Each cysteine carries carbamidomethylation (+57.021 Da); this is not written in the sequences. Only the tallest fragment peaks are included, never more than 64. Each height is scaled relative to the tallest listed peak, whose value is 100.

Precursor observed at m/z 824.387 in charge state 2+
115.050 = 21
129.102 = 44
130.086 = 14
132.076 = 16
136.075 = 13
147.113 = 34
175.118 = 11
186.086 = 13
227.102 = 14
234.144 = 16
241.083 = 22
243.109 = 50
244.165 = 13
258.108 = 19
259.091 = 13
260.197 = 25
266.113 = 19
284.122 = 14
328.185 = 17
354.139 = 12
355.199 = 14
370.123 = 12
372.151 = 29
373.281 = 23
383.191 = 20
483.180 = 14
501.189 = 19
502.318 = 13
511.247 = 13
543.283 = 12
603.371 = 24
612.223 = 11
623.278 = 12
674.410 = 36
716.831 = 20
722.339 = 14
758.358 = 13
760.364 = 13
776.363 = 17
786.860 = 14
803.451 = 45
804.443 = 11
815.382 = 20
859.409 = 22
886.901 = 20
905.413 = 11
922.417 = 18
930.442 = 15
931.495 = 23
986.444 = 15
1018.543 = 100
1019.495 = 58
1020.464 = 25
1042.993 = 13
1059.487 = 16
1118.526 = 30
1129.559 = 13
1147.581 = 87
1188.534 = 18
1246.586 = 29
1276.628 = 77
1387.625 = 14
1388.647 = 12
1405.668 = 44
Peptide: GGQEEESQEATELLK (confident, 99%)
Chemical formula: C67H110N18O30
Measured neutral mass: 1646.759 Da
Stretches of unproven order: S7-Q8
Interpreted peaks:
  1018.543 y9
  1147.581 y10
  1276.628 y11
  243.109 b3
  803.451 y7
  1405.668 y12
  129.102 y1-H2O
  674.410 y6
  147.113 y1
  372.151 b4
  260.197 y2
  603.371 y5
  373.281 y3
  241.083 internal EE-H2O
  115.050 b2
  815.382 p-H2O++
  258.108 internal QE
  501.189 b5
  483.180 b5-H2O
  130.086 y1-NH3
  758.358 y13-H2O++
  502.318 y4
  186.086 internal GQ
  259.091 internal EE
  1388.647 y12-NH3
  354.139 b4-H2O
  612.223 b6-H2O
Apparently also in the isolation window: VDLMEEAHVCSAASK [z=2] - y2 234.144, b3 328.185, y6 623.278, y8 859.409, y9 930.442, y10 1059.487, y11 1188.534

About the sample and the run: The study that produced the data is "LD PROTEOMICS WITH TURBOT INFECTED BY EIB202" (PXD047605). In terms of species, the sample is from Scophthalmus maximus. Sample conditions: material: liver lipid droplets; time: 48 hours post-injection; treatment: PBS injection (control). The protease used was trypsin. Mass spectrometer Q Exactive HF, fragmentation HCD.